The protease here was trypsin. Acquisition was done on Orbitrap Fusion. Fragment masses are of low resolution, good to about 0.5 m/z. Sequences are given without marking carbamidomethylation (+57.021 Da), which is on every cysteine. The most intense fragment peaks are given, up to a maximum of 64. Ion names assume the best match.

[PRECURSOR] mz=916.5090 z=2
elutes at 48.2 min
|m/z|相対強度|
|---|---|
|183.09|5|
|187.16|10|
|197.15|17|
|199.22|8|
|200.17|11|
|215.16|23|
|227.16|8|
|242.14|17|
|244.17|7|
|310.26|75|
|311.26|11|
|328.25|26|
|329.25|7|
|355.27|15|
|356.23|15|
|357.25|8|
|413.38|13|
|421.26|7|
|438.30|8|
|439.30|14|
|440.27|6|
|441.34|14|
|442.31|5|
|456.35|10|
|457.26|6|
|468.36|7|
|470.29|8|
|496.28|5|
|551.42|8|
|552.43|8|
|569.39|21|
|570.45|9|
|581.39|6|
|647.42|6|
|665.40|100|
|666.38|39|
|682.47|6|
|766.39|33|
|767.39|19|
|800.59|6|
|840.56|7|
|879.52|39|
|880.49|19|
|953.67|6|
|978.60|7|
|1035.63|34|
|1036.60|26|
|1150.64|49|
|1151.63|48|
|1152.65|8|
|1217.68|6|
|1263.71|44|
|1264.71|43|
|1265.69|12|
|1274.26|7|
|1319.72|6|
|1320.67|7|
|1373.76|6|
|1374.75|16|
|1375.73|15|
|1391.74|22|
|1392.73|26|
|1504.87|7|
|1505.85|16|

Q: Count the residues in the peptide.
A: Residue count: 16.

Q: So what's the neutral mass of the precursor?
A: Using (m/z − 1.00728) × 2, the mass is 1831.003 Da.

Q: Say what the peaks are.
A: y2 (310.26) | y3 (439.30) | y5 (665.40) | y6 (766.39) | y7 (879.52) | y8 (978.60) | y9 (1035.63) | y10 (1150.64) | y11 (1263.71) | y12 (1391.74) | b2 (215.16) | b3 (328.25) | b4 (441.34) | b5 (569.39) | b6 (682.47) | b9 (953.67) | y3-18 (421.26) | y5-18 (647.42) | y12-18 (1373.76) | y12-17 (1374.75) | y14-18(2+) (800.59) | b2-18 (197.15) | b5-18 (551.42) | b5-17 (552.43) | b14-17 (1505.85) | a2 (187.16) | a4 (413.38) | b4 M+1 (442.31) | b5 M+1 (570.45) | y5 M+1 (666.38) | y6 M+1 (767.39) | y7 M+1 (880.49) | y9 M+1 (1036.60) | y12-17 M+1 (1375.73)

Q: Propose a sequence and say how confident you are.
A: ITLLQLDGVLTPEEYK
Probability: 99%

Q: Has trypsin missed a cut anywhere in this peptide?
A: Zero missed sites.

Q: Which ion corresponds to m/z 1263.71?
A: m/z 1263.71: y11, the last 11 residues (LDGVLTPEEYK), charge 1+.